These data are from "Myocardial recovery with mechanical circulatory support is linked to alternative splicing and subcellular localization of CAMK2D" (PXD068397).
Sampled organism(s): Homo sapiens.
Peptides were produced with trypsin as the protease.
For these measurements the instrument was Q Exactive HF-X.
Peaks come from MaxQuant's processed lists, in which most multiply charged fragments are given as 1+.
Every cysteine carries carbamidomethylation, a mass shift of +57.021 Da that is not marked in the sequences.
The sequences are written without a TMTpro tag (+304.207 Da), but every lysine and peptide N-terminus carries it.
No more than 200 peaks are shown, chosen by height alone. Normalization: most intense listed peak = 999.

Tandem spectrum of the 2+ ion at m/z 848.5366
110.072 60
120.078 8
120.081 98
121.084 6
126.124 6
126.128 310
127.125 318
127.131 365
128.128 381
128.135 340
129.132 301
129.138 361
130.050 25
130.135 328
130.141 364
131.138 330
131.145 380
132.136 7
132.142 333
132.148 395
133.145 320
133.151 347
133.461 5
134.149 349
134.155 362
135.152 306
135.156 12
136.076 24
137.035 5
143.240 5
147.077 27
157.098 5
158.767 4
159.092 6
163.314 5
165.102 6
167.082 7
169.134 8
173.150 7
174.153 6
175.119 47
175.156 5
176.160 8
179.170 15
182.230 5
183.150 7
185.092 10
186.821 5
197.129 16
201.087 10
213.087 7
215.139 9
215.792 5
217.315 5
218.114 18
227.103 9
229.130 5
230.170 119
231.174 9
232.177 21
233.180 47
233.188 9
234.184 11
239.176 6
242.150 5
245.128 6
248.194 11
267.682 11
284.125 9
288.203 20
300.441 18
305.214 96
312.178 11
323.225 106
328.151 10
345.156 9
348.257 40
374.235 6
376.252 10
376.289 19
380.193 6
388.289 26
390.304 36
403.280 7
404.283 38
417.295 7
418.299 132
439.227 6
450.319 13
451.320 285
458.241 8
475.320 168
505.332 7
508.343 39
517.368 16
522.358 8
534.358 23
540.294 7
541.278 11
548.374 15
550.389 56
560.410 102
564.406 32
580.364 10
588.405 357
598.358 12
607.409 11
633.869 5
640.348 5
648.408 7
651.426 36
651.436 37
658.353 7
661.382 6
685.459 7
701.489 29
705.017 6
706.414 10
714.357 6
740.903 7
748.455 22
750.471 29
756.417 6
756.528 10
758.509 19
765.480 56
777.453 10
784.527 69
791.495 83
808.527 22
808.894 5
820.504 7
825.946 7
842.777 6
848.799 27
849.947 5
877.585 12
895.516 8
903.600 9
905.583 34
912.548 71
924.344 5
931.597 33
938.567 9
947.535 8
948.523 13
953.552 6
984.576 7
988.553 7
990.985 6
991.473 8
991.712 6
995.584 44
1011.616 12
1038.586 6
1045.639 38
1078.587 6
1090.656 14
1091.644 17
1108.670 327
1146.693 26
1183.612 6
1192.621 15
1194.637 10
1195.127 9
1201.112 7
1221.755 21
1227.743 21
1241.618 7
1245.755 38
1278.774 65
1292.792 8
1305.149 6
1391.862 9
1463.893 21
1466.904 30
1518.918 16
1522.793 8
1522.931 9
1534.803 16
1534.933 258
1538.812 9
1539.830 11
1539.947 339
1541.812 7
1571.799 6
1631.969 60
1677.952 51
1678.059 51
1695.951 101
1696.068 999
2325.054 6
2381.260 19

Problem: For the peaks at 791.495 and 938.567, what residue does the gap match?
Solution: The residue matching the gap of 147.072 is phenylalanine (F), residue mass 147.068.

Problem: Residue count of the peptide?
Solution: Its length is 11 residues.

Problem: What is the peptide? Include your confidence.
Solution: VALIGFPSVGK
Probability: 99%

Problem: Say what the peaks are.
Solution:
- 1696.068: precursor
- 132.148: reporter ion
- 128.128: reporter ion
- 131.145: reporter ion
- 127.131: reporter ion
- 130.141: reporter ion
- 134.155: reporter ion
- 129.138: reporter ion
- 588.405: b3
- 134.149: reporter ion
- 133.151: reporter ion
- 128.135: reporter ion
- 132.142: reporter ion
- 131.138: reporter ion
- 130.135: reporter ion
- 1108.670: y8
- 133.145: reporter ion
- 127.125: reporter ion
- 126.128: reporter ion
- 135.152: reporter ion
- 129.132: reporter ion
- 451.320: y1
- 475.320: b2
- 560.410: a3
- 120.081: imm(F)
- 305.214: intact tag
- 791.495: y5
- 995.584: y7
- 508.343: y2
- 404.283: b1
- 1245.755: b10
- 905.583: b6
- 701.489: b4
- 1221.755: y9
- 1227.743: b10-H2O
- 376.289: a1
- 758.509: b5
- 1091.644: y8-NH3
- 1090.656: y8-H2O
- 877.585: a6
- 135.156: reporter ion
- 607.409: y3
- 938.567: y6
- 1292.792: y10
- 132.136: reporter ion
- 121.084: imm(F) 13C
- 126.124: reporter ion

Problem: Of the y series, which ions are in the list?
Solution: y1, y2, y3, y5, y6, y7, y8, y9 and y10.

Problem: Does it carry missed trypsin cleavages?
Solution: Zero.

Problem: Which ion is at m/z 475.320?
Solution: For m/z 475.320, the assignment is b2: the first 2 residues (VA), charge 1+.